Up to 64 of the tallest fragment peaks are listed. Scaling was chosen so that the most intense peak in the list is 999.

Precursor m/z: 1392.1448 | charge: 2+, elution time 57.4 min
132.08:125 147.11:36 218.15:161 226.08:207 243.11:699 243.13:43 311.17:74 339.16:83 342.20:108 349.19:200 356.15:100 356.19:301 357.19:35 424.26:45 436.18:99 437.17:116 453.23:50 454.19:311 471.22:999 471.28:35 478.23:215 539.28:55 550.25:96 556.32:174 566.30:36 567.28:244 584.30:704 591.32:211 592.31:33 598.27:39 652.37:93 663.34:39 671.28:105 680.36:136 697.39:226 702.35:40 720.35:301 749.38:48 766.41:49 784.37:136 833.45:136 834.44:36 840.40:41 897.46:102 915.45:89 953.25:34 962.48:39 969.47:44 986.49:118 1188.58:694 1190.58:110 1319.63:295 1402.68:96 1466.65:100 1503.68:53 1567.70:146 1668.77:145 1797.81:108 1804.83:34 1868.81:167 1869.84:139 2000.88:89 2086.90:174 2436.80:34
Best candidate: NQLDIISMAETTM[+15.9949]MPEEIELEMAK
Match probability: 0.95
Modifications: oxidation on M13; Elemental formula: C116H195N27O43S4; Calculated monoisotopic mass: 2782.2785 Da; Explained intensity: 80%; Protein: bMERB domain-containing protein 1 (BMERB1, Q96MC5); Protein positions: 36-59; Protein's organism: Homo sapiens; Precursor neutral mass: 2782.275 Da; Residues the ladder does not order: N1-Q2, S7-M8, P15-E16
Peak annotations:
  147.11 y1
  218.15 y2
  226.08 b2-NH3
  243.11 b2
  243.13 internal-EI
  339.16 b3-NH3
  342.20 internal-LDI
  349.19 y3
  356.15 internal-PEE
  356.19 b3
  454.19 b4-NH3
  471.22 b4
  478.23 y4
  566.30 b5-H2O
  567.28 b5-NH3
  584.30 b5
  591.32 y5
  598.27 internal-PEEIE
  680.36 b6-NH3
  697.39 b6
  702.35 y6-H2O
  720.35 y6
  766.41 b7-H2O
  833.45 y7
  897.46 b8-H2O
  915.45 b8
  962.48 y8
  969.47 b9-NH3
  986.49 b9
  1188.58 y10
  1319.63 y11
  1466.65 y12
  1567.70 y13
  1668.77 y14
  1797.81 y15
  1804.83 y16-CH4SO
  1868.81 y16
  2086.90 y18

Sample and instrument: The material is from Homo sapiens. Protein digestion was performed with trypsin. The data were collected using HCD fragmentation.